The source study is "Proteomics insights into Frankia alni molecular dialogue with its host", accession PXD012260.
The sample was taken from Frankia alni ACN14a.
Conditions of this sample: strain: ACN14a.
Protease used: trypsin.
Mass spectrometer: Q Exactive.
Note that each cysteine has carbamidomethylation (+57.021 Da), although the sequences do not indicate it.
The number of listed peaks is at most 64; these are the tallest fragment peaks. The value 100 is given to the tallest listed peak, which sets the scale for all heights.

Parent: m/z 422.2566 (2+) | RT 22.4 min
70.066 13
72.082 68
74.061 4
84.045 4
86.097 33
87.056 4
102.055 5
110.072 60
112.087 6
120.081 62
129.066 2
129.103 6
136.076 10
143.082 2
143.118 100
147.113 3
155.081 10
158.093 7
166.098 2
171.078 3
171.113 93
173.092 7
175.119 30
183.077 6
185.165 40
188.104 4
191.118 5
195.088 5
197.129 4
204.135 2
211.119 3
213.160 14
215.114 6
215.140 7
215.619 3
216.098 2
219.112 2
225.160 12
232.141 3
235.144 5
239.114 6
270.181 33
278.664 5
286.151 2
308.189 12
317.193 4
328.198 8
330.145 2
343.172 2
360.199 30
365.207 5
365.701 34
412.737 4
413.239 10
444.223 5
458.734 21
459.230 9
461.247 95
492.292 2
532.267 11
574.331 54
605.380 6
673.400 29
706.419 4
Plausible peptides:
#1 AVVITGAGR (65%)
#2 AVVLTGAGR (35%)
Leucine and isoleucine cannot be told apart here.
Marked peaks for the first candidate:
175.12	y1
232.14	y2
360.20	y4
461.25	y5
574.33	y6
673.40	y7
171.11	b2
270.18	b3
158.09	y1-NH3
215.11	y2-NH3
286.15	y3-NH3
343.17	y4-NH3
444.22	y5-NH3
278.66	y6-H2O^2+
328.20	y7-H2O^2+
143.12	a2
129.07	int(GA)
185.17	int(VI-CO)
197.13	int(IT-H2O)
213.16	int(VI)
215.14	int(IT)
72.08	imm(V)
74.06	imm(T)
86.10	imm(L/I)
112.09	imm(R-NH3)